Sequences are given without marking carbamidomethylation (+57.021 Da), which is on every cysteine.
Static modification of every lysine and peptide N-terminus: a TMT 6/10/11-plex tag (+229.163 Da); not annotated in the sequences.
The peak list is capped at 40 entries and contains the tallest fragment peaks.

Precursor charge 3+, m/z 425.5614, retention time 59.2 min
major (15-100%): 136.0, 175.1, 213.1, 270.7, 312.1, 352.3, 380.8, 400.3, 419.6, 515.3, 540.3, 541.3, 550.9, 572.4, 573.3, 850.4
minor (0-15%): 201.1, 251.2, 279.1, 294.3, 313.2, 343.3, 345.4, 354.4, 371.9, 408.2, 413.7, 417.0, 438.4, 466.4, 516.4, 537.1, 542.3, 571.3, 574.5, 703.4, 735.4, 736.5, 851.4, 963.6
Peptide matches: {"IGN[+0.9840]GYDIHR": "99%"}
Monoisotopic mass: 1273.6618 Da | Precursor mass error: +0.5 ppm | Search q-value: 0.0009 | Species: Synechococcus elongatus | Measured neutral mass: 1273.662 Da | Stretches of unproven order: none
Fragment matches: 572.4 b4 | 540.3 y4 | 312.1 y2 | 419.6 p-18^3+ | 380.8 y6^2+ | 850.4 b6 | 515.3 b3 | 352.3 y5^2+ | 541.3 y4 13C | 213.1 y3^2+ | 573.3 b4 13C | 550.9 b8^2+ | 175.1 y1 | 400.3 b2 | 270.7 y4^2+ | 136.0 imm. Y | 735.4 b5 | 851.4 b6 13C | 516.4 b3 13C | 438.4 y7^2+ | 703.4 y5 | 963.6 b7 | 343.3 b1 | 736.5 b5 13C | 408.2 y3-17

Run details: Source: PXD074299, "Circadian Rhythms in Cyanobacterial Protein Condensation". Sample origin: Synechococcus elongatus PCC 7942 = FACHB-805. Sample details: strain: PCC 7942; time: dawn; extract: soluble supernatant fraction. Proteolytic enzyme: trypsin. Fragmentation was carried out by CID, with Orbitrap Fusion Lumos as the instrument. The fragment scans are low resolution (about ±0.5 m/z).